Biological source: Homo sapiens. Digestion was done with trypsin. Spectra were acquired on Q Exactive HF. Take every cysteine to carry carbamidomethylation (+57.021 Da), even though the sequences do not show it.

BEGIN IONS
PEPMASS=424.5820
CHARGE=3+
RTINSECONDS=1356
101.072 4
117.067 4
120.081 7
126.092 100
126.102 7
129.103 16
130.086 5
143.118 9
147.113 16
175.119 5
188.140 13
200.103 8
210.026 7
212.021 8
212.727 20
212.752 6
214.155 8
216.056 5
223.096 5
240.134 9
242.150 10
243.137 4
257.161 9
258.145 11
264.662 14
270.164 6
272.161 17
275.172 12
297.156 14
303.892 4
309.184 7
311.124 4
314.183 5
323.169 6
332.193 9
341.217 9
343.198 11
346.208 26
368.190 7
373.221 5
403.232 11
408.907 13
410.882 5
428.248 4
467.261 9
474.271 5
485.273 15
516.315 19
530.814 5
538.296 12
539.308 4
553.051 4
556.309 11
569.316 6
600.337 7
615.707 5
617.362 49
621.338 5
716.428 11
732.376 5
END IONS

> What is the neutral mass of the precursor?
1270.724 Da, where the mass equals 3 times (m/z − 1.00728).

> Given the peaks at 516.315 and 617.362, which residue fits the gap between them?
The gap amounts to 101.047; the matching residue is threonine (T) at residue mass 101.048.

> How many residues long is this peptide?
Number of residues: 15.

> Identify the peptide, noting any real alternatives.
VATAAAAVTAAGAVK, 99%

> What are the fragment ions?
147.113 is y1; 516.315 is y6; 617.362 is y7; 309.184 is y7^2+; 716.428 is y8; 272.161 is b3; 343.198 is b4; 485.273 is b6; 556.309 is b7; 129.103 is y1-18; 130.086 is y1-17; 428.248 is y5-17; 600.337 is y7-17; 467.261 is b6-18; 538.296 is b7-18; 143.118 is a2; 200.103 is internal AAG; 242.150 is internal AAV